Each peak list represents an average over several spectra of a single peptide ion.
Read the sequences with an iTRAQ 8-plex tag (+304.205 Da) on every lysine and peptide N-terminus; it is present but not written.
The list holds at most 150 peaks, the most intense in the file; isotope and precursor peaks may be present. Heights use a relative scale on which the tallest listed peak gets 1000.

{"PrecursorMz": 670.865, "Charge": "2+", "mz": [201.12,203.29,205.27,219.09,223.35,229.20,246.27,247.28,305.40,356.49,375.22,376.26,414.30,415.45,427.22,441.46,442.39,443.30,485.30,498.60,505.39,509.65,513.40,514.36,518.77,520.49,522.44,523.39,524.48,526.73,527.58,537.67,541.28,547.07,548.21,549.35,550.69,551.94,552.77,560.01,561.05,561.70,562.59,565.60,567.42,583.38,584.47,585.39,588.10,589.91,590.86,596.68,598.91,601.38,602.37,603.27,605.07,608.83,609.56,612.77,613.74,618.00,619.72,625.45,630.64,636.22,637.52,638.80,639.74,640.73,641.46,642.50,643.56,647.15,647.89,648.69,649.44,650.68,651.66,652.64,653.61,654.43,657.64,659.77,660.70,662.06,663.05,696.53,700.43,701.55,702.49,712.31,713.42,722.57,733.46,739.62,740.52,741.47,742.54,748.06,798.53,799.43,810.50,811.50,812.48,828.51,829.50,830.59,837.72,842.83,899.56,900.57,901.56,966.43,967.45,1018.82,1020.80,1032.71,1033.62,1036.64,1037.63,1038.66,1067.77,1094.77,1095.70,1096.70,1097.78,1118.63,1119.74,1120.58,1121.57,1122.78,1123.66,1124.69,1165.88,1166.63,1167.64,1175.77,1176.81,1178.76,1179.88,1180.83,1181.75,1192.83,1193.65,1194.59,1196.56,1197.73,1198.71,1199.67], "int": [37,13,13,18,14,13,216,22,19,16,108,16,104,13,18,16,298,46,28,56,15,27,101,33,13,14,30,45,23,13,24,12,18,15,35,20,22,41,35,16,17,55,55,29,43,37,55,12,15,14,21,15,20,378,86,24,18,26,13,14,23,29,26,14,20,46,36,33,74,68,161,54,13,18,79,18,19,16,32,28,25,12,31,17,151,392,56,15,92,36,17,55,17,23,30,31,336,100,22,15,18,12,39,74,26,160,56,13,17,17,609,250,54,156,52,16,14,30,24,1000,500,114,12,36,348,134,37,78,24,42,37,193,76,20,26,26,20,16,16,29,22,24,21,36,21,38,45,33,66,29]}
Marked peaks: y8 899.56 | parent-H2O++ 662.06 | y5 601.38 | b7 1095.70 | b4 740.52 | b1 442.39 | y8 isotope 900.57 | y2 246.27 | b3 641.46 | y7 828.51 | b7 isotope 1096.70 | y3 375.22 | a1 414.30 | b2 513.40 | b4 isotope 741.47 | y6 700.43 | y5 isotope 602.37 | y7-NH3 811.50 | y7 isotope 829.50 | b3 isotope 642.50 | b1 isotope 443.30 | y7-H2O 810.50 | y5-H2O 583.38 | y6 isotope 701.55 | b2 isotope 514.36 | a2 485.30 | y7-NH3 isotope 812.48 | b8 1166.63 | b4-H2O 722.57 | b8 isotope 1167.64 | y3 isotope 376.26
Proposed peptides: {"HAQVPEEAR": "99%"}
PTMs: only the fixed ones; Molecular formula: C50[13C]7H93N18[15N]O18; Calculated mass: 1339.7151 Da; Explained intensity: 46%; Backbone bonds with an ion: 7 of 8

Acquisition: organism=Arabidopsis thaliana. Fragment ions were generated by CID. Low-resolution MS/MS; allow 0.5 m/z on fragment masses.